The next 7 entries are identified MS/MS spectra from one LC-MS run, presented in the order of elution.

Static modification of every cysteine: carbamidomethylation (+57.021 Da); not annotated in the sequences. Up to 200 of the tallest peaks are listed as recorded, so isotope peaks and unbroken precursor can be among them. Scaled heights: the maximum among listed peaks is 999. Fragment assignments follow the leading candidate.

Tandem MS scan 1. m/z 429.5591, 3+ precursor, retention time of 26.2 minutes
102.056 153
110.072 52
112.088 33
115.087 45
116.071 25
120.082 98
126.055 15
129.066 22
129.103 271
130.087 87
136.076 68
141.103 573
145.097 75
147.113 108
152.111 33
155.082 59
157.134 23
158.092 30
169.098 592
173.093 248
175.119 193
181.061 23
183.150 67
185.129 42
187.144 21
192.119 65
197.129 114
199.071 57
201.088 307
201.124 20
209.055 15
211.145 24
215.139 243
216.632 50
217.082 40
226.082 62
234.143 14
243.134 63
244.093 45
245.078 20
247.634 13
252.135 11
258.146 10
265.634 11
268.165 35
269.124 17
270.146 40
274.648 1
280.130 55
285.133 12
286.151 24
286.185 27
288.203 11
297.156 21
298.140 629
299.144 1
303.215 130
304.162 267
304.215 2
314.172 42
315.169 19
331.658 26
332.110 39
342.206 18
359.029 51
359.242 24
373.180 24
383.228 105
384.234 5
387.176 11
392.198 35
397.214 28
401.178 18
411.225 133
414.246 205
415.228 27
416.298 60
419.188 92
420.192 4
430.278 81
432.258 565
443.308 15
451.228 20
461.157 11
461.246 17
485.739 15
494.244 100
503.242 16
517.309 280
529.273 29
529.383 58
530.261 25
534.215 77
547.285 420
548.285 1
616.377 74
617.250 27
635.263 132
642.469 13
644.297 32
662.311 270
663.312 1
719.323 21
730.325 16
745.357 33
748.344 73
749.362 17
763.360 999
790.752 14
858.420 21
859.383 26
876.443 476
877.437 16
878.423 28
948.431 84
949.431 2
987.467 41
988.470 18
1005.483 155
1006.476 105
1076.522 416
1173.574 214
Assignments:
m/z 102.056: E immonium
m/z 112.088: R-NH3 immonium
m/z 129.103: y1-H2O
m/z 130.087: y1-NH3
m/z 141.103: internal PA-CO
m/z 147.113: y1
m/z 152.111: y2(2+)
m/z 169.098: internal PA
m/z 173.093: internal AE-CO
m/z 183.150: a2
m/z 187.144: internal IT-CO
m/z 197.129: internal IT-H2O
m/z 199.071: internal TD-H2O
m/z 201.088: internal AE
m/z 211.145: b2
m/z 215.139: internal IT
m/z 216.632: y3(2+)
m/z 217.082: internal TD
m/z 243.134: internal EI
m/z 245.078: internal DE
m/z 265.634: y4-NH3(2+)
m/z 280.130: internal PAE-H2O
m/z 286.151: internal ER
m/z 286.185: y2-NH3
m/z 298.140: internal PAE
m/z 299.144: internal PAE+i
m/z 303.215: y2
m/z 304.215: y2+i
m/z 314.172: internal AEI
m/z 331.658: y5(2+)
m/z 332.110: internal TDD
m/z 373.180: y6-H2O(2+)
m/z 383.228: a4
m/z 384.234: a4+i
m/z 401.178: internal DER
m/z 411.225: b4
m/z 414.246: y3-H2O
m/z 415.228: y3-NH3
m/z 432.258: y3
m/z 494.244: y8-H2O(2+)
m/z 503.242: y8(2+)
m/z 529.273: y4-H2O
m/z 530.261: y4-NH3
m/z 547.285: y4
m/z 548.285: y4+i
m/z 644.297: y5-H2O
m/z 662.311: y5
m/z 663.312: y5+i
m/z 745.357: y6-H2O
m/z 763.360: y6
m/z 876.443: y7
m/z 987.467: y8-H2O
m/z 988.470: y8-H2O+i
m/z 1005.483: y8
m/z 1076.522: y9
m/z 1173.574: y10
Matches: {"IPAEITDDERK": 0.99}
Formula: C54H91N15O21 | Share of listed intensity explained: 74% | From protein: D-alanine--D-alanine ligase (ddl, A0A0B7GXS3) | Location: 271-281

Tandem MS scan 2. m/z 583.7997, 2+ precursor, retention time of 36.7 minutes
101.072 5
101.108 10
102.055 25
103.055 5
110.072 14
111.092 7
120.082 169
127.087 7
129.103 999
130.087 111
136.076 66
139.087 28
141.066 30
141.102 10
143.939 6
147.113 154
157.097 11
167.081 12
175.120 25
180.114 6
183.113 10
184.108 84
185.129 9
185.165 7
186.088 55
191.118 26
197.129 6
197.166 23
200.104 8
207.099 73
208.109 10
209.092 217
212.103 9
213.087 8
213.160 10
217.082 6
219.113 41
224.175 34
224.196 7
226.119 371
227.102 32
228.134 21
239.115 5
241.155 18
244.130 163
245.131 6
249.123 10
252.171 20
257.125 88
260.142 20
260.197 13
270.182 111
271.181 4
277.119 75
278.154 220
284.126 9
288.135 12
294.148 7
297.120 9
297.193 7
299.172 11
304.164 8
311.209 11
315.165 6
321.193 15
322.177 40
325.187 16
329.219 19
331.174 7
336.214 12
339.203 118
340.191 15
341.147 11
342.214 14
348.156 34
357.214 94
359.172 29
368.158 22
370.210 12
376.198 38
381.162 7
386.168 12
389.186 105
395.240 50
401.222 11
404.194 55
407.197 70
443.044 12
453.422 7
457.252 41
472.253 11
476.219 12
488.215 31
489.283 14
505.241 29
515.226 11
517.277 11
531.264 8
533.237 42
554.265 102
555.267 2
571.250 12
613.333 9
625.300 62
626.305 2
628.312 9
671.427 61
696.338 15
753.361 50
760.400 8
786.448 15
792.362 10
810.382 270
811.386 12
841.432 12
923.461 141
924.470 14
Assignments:
m/z 101.108: K immonium
m/z 102.055: E immonium
m/z 120.082: F immonium
m/z 129.103: y1-H2O
m/z 130.087: y1-NH3
m/z 147.113: y1
m/z 186.088: internal GGA
m/z 191.118: internal AF-CO
m/z 200.104: internal GAA
m/z 219.113: internal AF
m/z 226.119: b2-H2O
m/z 227.102: b2-NH3
m/z 228.134: internal LGG
m/z 244.130: b2
m/z 245.131: b2+i
m/z 249.123: internal FE-CO
m/z 257.125: internal GGAA
m/z 260.142: y2-H2O
m/z 277.119: internal FE
m/z 278.154: y2
m/z 299.172: internal LGGA
m/z 329.219: a3
m/z 339.203: b3-H2O
m/z 340.191: b3-NH3
m/z 348.156: internal AFE
m/z 357.214: b3
m/z 389.186: y3-H2O
m/z 407.197: y3
m/z 517.277: y10-H2O(2+)
m/z 554.265: y4
m/z 555.267: y4+i
m/z 613.333: b7
m/z 625.300: y5
m/z 626.305: y5+i
m/z 696.338: y6
m/z 753.361: y7
m/z 760.400: b8
m/z 810.382: y8
m/z 811.386: y8+i
m/z 923.461: y9
m/z 924.470: y9+i
Matches: {"DKLGGAAFEMK": 0.99}
Formula: C51H83N13O16S | Share of listed intensity explained: 69%

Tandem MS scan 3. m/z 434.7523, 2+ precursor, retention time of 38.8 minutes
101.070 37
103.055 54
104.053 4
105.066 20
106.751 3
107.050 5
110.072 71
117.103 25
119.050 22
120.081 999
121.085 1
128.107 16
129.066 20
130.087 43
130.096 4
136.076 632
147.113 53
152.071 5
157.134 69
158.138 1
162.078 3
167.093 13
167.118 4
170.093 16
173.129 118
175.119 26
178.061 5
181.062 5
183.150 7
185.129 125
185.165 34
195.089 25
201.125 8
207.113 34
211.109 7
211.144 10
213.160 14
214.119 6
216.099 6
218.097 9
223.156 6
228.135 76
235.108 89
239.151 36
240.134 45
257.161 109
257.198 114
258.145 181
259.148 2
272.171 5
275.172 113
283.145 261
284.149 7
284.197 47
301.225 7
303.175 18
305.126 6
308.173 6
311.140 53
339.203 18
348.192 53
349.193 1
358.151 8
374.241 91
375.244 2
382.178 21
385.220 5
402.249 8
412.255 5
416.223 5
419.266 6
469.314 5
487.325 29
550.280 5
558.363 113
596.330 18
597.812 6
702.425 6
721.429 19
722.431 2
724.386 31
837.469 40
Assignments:
m/z 101.070: Q immonium
m/z 120.081: F immonium
m/z 121.085: F immonium+i
m/z 130.087: y1-NH3
m/z 136.076: Y immonium
m/z 147.113: y1
m/z 157.134: internal AL-CO
m/z 158.138: internal AL-CO+i
m/z 185.129: internal AL
m/z 185.165: internal LV-CO
m/z 207.113: internal YA-CO
m/z 213.160: internal LV
m/z 228.135: internal VQ
m/z 235.108: internal YA
m/z 257.161: y2-H2O
m/z 258.145: y2-NH3
m/z 259.148: y2-NH3+i
m/z 275.172: y2
m/z 283.145: a2
m/z 284.149: a2+i
m/z 284.197: internal ALV
m/z 311.140: b2
m/z 348.192: internal YAL
m/z 349.193: internal YAL+i
m/z 374.241: y3
m/z 375.244: y3+i
m/z 382.178: b3
m/z 412.255: internal ALVQ
m/z 469.314: y4-H2O
m/z 487.325: y4
m/z 558.363: y5
m/z 721.429: y6
m/z 722.431: y6+i
Matches: {"FYALVQK": 0.99}
Formula: C43H65N9O10 | Share of listed intensity explained: 78% | From protein: Oligopeptidase F (pepF, A0A0B7GXV6) | Location: 294-300
Probably mixed in: SIVNMYGHLQGHVQR/4 at m/z 435.48, with y1 175.119, b2 201.125, y3 402.249, y5 596.330, y6 724.386, y7 837.469

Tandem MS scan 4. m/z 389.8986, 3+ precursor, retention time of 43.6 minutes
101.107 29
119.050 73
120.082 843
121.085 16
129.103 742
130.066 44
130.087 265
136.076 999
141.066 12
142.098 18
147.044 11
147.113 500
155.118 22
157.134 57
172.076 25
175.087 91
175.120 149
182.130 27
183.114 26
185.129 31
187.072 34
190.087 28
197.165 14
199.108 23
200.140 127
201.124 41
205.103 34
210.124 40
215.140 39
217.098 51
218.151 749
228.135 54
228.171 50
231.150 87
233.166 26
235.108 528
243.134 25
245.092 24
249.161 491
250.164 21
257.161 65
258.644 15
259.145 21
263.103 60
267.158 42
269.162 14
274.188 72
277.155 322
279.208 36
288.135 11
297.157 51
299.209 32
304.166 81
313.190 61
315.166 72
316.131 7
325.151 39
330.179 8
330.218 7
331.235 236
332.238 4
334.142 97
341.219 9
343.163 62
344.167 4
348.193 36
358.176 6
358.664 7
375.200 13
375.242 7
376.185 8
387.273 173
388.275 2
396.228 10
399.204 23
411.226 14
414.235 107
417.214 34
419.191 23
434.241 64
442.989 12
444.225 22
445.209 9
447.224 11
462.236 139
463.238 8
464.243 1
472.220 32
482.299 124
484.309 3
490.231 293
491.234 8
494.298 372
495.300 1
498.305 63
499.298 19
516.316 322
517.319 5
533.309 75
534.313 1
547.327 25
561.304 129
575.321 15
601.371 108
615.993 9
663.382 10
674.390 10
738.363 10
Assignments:
m/z 101.107: K immonium
m/z 120.082: F immonium
m/z 121.085: F immonium+i
m/z 129.103: y1-H2O
m/z 130.087: y1-NH3
m/z 136.076: Y immonium
m/z 147.113: y1
m/z 157.134: internal LA-CO
m/z 185.129: internal LA
m/z 187.072: internal AD
m/z 199.108: b4-NH3(2+)
m/z 200.140: y2-H2O
m/z 201.124: y2-NH3
m/z 218.151: y2
m/z 228.171: b2
m/z 235.108: internal DF-CO
m/z 249.161: internal IY-CO
m/z 250.164: internal IY-CO+i
m/z 263.103: internal DF
m/z 277.155: internal IY
m/z 299.209: b3
m/z 315.166: internal KAD
m/z 331.235: y3
m/z 332.238: y3+i
m/z 334.142: internal ADF
m/z 348.193: internal YLA
m/z 376.185: internal DFI
m/z 396.228: b4-H2O
m/z 414.235: b4
m/z 447.224: internal ADFI
m/z 462.236: internal KADF
m/z 463.238: internal KADF+i
m/z 464.243: internal KADF+2i
m/z 494.298: y4
m/z 495.300: y4+i
m/z 533.309: a5
m/z 534.313: a5+i
m/z 561.304: b5
m/z 674.390: b6
Matches: {"VKADFIYLAK": 0.99}
Formula: C57H90N12O14 | Share of listed intensity explained: 71% | From protein: Antigen TyF1 (FUT82_14230, A0A0B7GSH7) | Location: 96-105

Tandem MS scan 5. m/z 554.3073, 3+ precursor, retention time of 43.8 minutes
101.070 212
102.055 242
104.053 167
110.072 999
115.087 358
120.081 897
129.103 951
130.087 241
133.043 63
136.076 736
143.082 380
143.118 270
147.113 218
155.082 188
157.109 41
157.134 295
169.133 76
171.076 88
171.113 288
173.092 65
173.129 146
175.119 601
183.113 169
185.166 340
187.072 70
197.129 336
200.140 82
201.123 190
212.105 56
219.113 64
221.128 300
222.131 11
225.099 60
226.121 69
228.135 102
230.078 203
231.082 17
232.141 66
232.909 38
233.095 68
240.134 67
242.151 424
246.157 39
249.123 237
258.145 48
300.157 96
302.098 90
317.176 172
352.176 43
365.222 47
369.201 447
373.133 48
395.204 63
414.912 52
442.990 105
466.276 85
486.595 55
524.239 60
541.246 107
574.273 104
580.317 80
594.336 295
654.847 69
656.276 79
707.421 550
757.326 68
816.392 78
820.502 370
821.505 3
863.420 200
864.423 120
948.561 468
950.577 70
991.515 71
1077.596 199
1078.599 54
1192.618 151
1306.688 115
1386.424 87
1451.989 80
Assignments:
m/z 101.070: Q immonium
m/z 102.055: E immonium
m/z 115.087: a2
m/z 136.076: Y immonium
m/z 143.082: b2
m/z 157.109: y1-H2O
m/z 175.119: y1
m/z 242.151: b3
m/z 302.098: internal DEG
m/z 373.133: internal DEGA
m/z 466.276: y3
m/z 594.336: y4
m/z 707.421: y5
m/z 820.502: y6
m/z 821.505: y6+i
m/z 948.561: y8
m/z 1077.596: y9
m/z 1078.599: y9+i
m/z 1192.618: y10
m/z 1306.688: y11
Matches: {"AAVINDEGALLQYKR": 0.99}
Formula: C73H121N21O23 | Share of listed intensity explained: 35% | From protein: Carbohydrate kinase, FGGY family protein (FUT82_04330, A0A0B7GVZ8) | Location: 17-31

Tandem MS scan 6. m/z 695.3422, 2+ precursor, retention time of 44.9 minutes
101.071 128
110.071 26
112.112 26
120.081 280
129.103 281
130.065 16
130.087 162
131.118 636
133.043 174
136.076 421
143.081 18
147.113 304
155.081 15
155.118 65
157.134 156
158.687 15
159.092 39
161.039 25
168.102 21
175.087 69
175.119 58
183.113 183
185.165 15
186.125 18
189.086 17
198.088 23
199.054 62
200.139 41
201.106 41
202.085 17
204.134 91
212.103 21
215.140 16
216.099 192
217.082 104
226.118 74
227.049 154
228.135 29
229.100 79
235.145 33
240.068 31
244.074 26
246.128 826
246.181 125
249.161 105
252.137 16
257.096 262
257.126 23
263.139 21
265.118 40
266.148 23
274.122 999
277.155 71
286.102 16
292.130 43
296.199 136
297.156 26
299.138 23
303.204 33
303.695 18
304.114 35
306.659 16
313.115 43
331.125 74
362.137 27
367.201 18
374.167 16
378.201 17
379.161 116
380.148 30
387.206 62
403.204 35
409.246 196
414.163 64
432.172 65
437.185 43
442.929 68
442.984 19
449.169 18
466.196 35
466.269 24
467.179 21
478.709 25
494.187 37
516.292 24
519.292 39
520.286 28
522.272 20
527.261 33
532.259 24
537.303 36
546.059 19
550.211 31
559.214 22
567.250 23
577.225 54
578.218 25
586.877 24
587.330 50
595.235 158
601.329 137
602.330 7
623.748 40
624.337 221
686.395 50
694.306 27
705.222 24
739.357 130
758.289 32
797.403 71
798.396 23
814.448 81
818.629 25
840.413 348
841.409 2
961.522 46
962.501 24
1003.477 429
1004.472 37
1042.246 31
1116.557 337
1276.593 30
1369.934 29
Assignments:
m/z 101.071: Q immonium
m/z 129.103: y1-H2O
m/z 130.087: y1-NH3
m/z 133.043: C(cam) immonium
m/z 136.076: Y immonium
m/z 147.113: y1
m/z 189.086: internal TD-CO
m/z 198.088: internal SQ-H2O
m/z 216.099: internal SQ
m/z 217.082: internal TD
m/z 235.145: internal YV-CO
m/z 246.128: a2
m/z 246.181: y2
m/z 249.161: internal LY-CO
m/z 263.139: internal YV
m/z 265.118: internal YT
m/z 274.122: b2
m/z 277.155: internal LY
m/z 286.102: internal TDS-H2O
m/z 292.130: internal QY
m/z 304.114: internal TDS
m/z 313.115: internal DSQ-H2O
m/z 331.125: internal DSQ
m/z 362.137: internal YTD-H2O
m/z 378.201: internal LYT
m/z 379.161: internal SQY
m/z 380.148: internal YTD
m/z 387.206: b3
m/z 409.246: y3
m/z 432.172: internal TDSQ
m/z 437.185: internal CLY
m/z 467.179: internal YTDS
m/z 494.187: internal DSQY
m/z 519.292: y4-H2O
m/z 532.259: b4-H2O
m/z 537.303: y4
m/z 624.337: y5
m/z 739.357: y6
m/z 840.413: y7
m/z 841.409: y7+i
m/z 1003.477: y8
m/z 1004.472: y8+i
m/z 1116.557: y9
m/z 1276.593: y10
Matches: {"ICLYTDSQYVK": 0.99}
Formula: C62H96N14O20S | Share of listed intensity explained: 59% | From protein: Ribonuclease H (rnhA, A0A7H8VML9) | Location: 71-81
Probably mixed in: LTNTFQVAINNR/2 at m/z 695.88, with y1 175.119, b2 215.140, y3 403.204, y4 516.292, y5 587.330, y6 686.395, y8 961.522

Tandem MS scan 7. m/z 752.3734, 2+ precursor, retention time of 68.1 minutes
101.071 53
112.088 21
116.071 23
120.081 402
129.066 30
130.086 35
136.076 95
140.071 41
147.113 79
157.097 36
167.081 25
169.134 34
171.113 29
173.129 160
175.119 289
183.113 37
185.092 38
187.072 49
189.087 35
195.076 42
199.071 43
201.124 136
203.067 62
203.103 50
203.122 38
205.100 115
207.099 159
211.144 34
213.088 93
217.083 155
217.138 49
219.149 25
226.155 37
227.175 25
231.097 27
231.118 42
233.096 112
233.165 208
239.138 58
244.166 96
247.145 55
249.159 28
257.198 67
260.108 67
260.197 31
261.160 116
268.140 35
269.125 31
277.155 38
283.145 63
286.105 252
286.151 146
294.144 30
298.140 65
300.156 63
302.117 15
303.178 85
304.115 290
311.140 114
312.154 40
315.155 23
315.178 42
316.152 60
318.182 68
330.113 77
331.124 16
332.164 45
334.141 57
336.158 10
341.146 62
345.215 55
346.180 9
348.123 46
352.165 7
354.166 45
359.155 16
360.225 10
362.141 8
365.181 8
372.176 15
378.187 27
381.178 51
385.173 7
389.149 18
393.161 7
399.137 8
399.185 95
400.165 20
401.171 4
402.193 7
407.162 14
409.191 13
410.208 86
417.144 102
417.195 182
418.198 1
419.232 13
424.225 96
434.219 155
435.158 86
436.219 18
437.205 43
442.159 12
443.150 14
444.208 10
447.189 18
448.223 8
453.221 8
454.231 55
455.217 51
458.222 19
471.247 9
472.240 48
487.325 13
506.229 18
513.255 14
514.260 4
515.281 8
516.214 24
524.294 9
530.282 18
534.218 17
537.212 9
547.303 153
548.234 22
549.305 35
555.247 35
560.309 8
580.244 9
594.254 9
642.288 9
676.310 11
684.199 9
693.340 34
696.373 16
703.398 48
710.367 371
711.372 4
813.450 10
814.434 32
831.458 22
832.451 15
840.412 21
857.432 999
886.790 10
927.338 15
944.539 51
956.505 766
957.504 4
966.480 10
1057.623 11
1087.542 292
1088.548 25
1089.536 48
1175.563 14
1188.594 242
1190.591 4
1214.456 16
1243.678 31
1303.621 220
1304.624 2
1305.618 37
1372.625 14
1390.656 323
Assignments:
m/z 101.071: Q immonium
m/z 112.088: R-NH3 immonium
m/z 120.081: F immonium
m/z 136.076: Y immonium
m/z 173.129: a2
m/z 175.119: y1
m/z 183.113: b2-H2O
m/z 189.087: internal DT-CO
m/z 199.071: internal DT-H2O
m/z 201.124: b2
m/z 203.067: internal SD
m/z 203.122: internal MV-CO
m/z 205.100: internal TM-CO
m/z 217.083: internal DT
m/z 219.149: internal VF-CO
m/z 231.118: internal MV
m/z 233.096: internal TM
m/z 247.145: internal VF
m/z 249.159: internal YL-CO
m/z 260.108: internal MQ
m/z 277.155: internal YL
m/z 283.145: internal FY-CO
m/z 286.105: internal SDT-H2O
m/z 286.151: y2-NH3
m/z 298.140: b3-H2O
m/z 303.178: y2
m/z 304.115: internal SDT
m/z 311.140: internal FY
m/z 316.152: b3
m/z 330.113: internal DTM-H2O
m/z 332.164: internal TMV
m/z 348.123: internal DTM
m/z 378.187: internal MVF
m/z 399.185: b4-H2O
m/z 410.208: internal VFY
m/z 417.195: b4
m/z 418.198: b4+i
m/z 424.225: internal FYL
m/z 434.219: y3
m/z 435.158: internal SDTM
m/z 447.189: internal DTMV
m/z 530.282: y4-NH3
m/z 547.303: y4
m/z 693.340: y5-NH3
m/z 710.367: y5
m/z 711.372: y5+i
m/z 840.412: y6-NH3
m/z 857.432: y6
m/z 956.505: y7
m/z 957.504: y7+i
m/z 1087.542: y8
m/z 1088.548: y8+i
m/z 1188.594: y9
m/z 1303.621: y10
m/z 1304.624: y10+i
m/z 1390.656: y11
Matches: {"ISDTMVFYLMQR": 0.99}
Formula: C67H106N16O19S2 | Share of listed intensity explained: 69% | From protein: Fe-S cluster assembly protein SufB (sufB, A0A0B7GT40) | Location: 438-449
Probably mixed in: LFGELLQSENILK/2 at m/z 752.43, with y1 147.113, y2 260.197, b2 261.160, b3 318.182, y4 487.325, b5 560.309, y6 703.398, y7 831.458, y8 944.539, y9 1057.623

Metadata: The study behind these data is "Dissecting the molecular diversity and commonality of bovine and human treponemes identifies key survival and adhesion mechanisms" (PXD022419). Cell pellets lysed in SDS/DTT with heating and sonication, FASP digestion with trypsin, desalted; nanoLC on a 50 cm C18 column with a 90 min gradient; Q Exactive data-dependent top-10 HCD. The protein sample was treated with trypsin for digestion. The mass spectrometer used for acquisition was Q Exactive.